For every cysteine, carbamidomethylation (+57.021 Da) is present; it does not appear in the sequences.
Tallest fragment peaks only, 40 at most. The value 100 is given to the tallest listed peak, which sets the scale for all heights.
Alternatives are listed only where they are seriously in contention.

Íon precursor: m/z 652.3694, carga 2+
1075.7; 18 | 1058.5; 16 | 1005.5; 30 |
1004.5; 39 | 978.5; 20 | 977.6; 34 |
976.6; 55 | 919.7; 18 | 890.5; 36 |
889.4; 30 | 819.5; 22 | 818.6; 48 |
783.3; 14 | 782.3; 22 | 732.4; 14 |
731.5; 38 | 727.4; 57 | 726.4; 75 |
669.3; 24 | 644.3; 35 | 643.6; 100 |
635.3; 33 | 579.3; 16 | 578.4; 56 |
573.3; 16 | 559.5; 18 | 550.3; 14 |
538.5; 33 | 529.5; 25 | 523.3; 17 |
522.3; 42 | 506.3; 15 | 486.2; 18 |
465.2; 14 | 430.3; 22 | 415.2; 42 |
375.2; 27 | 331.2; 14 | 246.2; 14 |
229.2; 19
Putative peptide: LDVGTSGLMVLAK
Probability correct: 0.99
Modified residues: none; Calculated mass: 1302.7217 Da; Precursor error: +1.9 ppm; Share of listed intensity explained: 41%; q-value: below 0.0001; Protein match: Pseudouridine synthase (H641_06603, U1EWR2); Protein positions: 137-149; Protein's organism: Cutibacterium granulosum; Order not fixed by the main ion series: L1-D2, G7-M9, L11-K13
Ions assigned: parent-H2O++ = 643.6, y10 = 976.6, y8 = 818.6, y7 = 731.5, y10 M+1 = 977.6, y11++ = 538.5, y11-H2O++ = 529.5, y8 M+1 = 819.5, y4 = 430.3, b2 = 229.2, b5 = 486.2, y9 = 919.7, y11 = 1075.7, b6 = 573.3, y3 = 331.2, y7 M+1 = 732.4

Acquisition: This sample is of Cutibacterium granulosum DSM 20700 origin. Proteolytic enzyme: trypsin. MS2 spectra: CID, acquired on Orbitrap Fusion Lumos. Expect fragment mass errors of up to 0.5 m/z.